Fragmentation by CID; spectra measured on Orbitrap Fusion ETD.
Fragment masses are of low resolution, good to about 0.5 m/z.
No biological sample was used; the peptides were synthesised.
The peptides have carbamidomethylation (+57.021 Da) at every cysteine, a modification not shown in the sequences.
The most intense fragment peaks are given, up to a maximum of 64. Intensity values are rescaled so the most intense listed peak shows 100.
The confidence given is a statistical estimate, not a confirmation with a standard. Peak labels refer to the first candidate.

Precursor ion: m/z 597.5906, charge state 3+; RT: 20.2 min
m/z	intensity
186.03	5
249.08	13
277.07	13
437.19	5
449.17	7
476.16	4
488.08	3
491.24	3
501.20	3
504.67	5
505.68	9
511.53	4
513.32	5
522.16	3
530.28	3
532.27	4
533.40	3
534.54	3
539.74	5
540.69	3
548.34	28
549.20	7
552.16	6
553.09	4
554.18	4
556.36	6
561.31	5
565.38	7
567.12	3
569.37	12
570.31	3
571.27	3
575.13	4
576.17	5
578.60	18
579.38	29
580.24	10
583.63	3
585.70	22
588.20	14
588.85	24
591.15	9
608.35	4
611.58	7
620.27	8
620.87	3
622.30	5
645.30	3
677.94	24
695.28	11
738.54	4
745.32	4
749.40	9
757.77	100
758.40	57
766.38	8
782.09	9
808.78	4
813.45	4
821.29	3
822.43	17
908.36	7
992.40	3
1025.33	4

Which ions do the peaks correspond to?
y4 at 491.24; y5 at 548.34; y6 at 695.28; y7 at 766.38; y10++ at 556.36; y11++ at 620.27; y12++ at 677.94; y13++ at 757.77; y13+++ at 505.68; y14++ at 822.43; b2 at 277.07; b3 at 437.19; b4 at 552.16; b7++ at 449.17; b8 at 1025.33; b8++ at 513.32; b10++ at 622.30; b14++ at 808.78; y5-H2O at 530.28; a2 at 249.08; y5 iso1 at 549.20

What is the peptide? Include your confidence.
FECDQCGKAFGQSTR, probability 85%; else FECNECGKAFSQRAS, probability 10%
The fragments do not clearly separate these candidates.

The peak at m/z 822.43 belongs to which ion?
m/z 822.43 is identified as y14++, representing the last 14 residues (ECDQCGKAFGQSTR), charge 2+.

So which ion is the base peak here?
m/z 757.77 is assigned as y13++, that is, the last 13 residues (CDQCGKAFGQSTR), charge 2+.

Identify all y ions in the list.
y4, y5, y6, y7, y10, y11, y12, y13 and y14.

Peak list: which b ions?
b2, b3, b4, b7, b8, b10 and b14.